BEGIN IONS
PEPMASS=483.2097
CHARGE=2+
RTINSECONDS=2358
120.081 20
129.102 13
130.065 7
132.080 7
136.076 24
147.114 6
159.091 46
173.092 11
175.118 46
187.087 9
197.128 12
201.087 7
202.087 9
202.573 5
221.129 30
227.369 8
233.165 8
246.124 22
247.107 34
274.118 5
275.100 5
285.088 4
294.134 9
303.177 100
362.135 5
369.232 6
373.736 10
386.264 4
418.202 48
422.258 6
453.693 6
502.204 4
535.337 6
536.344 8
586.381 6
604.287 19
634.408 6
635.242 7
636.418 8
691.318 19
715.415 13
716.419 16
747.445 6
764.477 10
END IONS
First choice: (-17.03)-QYSWDQR - 0.99
PTMs: cyclisation to pyroglutamate on the N-terminus
Calculated monoisotopic mass: 964.4039 Da
Intensity explained: 58%
Bond coverage: 5 of 6
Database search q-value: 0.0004
Species: Homo sapiens
Precursor neutral mass: 964.405 Da
Order not fixed by the main ion series: Q1-Y2
Ion assignments: 136.076 = immonium Y | 159.091 = immonium W | 175.118 = y1 | 246.124 = int SW-CO | 247.107 = a2 | 274.118 = int SW | 275.100 = b2 | 294.134 = y4-NH3 2+ | 303.177 = y2 | 362.135 = b3 | 418.202 = y3 | 604.287 = y4 | 691.318 = y5

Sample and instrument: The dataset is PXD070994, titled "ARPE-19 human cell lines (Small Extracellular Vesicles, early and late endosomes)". Source species: Homo sapiens. Conditions of this sample: strain: ARPE-19; material: late endosomes; genotype: wild type. Digestion: trypsin. These spectra were measured on Q Exactive HF.